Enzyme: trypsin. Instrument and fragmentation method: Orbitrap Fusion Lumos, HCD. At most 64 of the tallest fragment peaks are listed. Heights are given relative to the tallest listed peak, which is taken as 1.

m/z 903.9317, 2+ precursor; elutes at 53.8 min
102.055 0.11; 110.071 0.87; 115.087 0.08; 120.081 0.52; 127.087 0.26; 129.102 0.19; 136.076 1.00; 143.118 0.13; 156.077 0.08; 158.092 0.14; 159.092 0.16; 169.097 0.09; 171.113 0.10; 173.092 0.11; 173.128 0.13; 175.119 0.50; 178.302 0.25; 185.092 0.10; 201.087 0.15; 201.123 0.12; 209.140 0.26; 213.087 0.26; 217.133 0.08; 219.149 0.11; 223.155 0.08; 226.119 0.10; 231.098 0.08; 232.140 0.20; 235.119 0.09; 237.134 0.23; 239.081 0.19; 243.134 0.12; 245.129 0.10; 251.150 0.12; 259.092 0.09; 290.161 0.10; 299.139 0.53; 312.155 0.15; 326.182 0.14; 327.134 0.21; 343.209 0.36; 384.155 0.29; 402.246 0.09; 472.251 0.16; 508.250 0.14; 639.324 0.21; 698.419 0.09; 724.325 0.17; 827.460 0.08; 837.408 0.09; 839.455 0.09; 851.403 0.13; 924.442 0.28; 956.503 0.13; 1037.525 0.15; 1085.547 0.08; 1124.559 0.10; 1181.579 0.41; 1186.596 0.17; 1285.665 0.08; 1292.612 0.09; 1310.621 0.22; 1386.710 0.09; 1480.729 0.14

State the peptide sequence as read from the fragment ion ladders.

The precursor appears at m/z 903.9317 with charge 2+; its neutral mass is 1805.849 Da.

Take water plus a proton (19.018) as the start and read the y series from the C-terminus:
y1 175.119: +156.101 = R
y2 232.140: +57.021 = G
y4 508.250: +276.110 = a gap that could be E + F
y6 724.325: +216.075 = a gap that could be C + L/I, or D + T, or E + S
y7 837.408: +113.083 = L/I
y8 924.442: +87.034 = S
y9 1037.525: +113.083 = L/I
y10 1124.559: +87.034 = S
y11 1181.579: +57.020 = G
y12 1310.621: +129.042 = E
y14 1480.729: +170.108 = a gap that could be A + V, or G + L/I
Delta mass, final y ion to intact peptide (MH+): 326.13 = a mass that would fit Y + Y

Series: b; read from: N-terminus; start: a proton (1.007):
b2 327.134: +326.127 = a mass that would fit Y + Y
b3 384.155: +57.021 = G

b 384.155 plus y 1310.621 differs from the neutral mass plus two protons by 113.09 = L/I

That gives {326.127}GLEGSLSL{216.075}{276.110}GR; these steps do not settle the rest. L stands for leucine or isoleucine, which have the same mass.

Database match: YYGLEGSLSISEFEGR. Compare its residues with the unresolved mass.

YY accounts for the 326.127 gap (calc. 326.127).
SE accounts for the 216.075 gap (calc. 216.075).
FE accounts for the 276.110 gap (calc. 276.111).
Its calculated mass is 1805.847 Da, and the precursor gives 1805.849.

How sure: very high
Assignments: y1+ 175.119 | y2+ 232.140 | y4+ 508.250 | y6+ 724.325 | y7+ 837.408 | y8+ 924.442 | y9+ 1037.525 | y10+ 1124.559 | y11+ 1181.579 | y12+ 1310.621 | y14+ 1480.729 | b2+ 327.134 | b3+ 384.155 | y1-NH3+ 158.092 | y12-H2O+ 1292.612 | a2+ 299.139 | int. GL-CO 143.118 | int. GL 171.113 | int. SL-CO 173.128 | int. SL 201.123 | int. LE 243.134 | imm(E) 102.055 | imm(F) 120.081 | imm(Y) 136.076